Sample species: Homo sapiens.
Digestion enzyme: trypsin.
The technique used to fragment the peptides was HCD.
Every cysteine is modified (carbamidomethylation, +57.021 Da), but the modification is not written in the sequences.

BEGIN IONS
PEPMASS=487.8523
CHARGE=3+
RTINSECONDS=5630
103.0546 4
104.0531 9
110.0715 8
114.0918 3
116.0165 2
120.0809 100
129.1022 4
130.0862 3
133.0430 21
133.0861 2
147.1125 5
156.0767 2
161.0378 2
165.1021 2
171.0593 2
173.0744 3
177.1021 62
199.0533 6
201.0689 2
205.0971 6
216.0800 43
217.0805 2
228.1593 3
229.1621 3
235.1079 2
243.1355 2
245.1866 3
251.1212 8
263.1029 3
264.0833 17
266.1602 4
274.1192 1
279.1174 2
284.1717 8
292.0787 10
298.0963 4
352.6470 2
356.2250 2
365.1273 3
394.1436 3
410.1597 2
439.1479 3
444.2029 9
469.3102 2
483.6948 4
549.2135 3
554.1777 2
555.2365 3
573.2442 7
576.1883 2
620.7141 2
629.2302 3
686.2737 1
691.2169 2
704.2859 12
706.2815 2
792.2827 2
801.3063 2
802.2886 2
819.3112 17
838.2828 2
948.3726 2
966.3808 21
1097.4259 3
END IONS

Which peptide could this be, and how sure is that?
GFCMFDMECHK, probability 99%

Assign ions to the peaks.
y1 = 147.11, y2 = 284.17, y3 = 444.20, y4 = 573.24, y5 = 704.29, y5^2 = 352.65, y6 = 819.31, y6^2 = 410.16, y7 = 966.38, y7^2 = 483.69, y8 = 1097.43, y8^2 = 549.21, y9^2 = 629.23, b2 = 205.10, b3 = 365.13, y1-H2O = 129.10, y1-NH3 = 130.09, y2-H2O = 266.16, y4-H2O = 555.24, y5-H2O = 686.27, y6-H2O = 801.31, y6-NH3 = 802.29, y7-H2O = 948.37, y9-NH3^2 = 620.71, a2 = 177.10, int FD-CO = 235.11, int MF-CO = 251.12, int FD = 263.10, int CM-CO = 264.08, int MF = 279.12, int CM = 292.08, int CH = 298.10, int MFD = 394.14, int FCM = 439.15, int CMFD = 554.18, M immonium = 104.05, H immonium = 110.07, F immonium = 120.08, C(cam) immonium = 133.04

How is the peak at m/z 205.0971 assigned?
Peak at m/z 205.0971, assigned b2: the first 2 residues (GF), charge 1+.

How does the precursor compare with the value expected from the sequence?
Calculated m/z: 487.8521; error: +0.4 ppm.

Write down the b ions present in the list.
b2 and b3.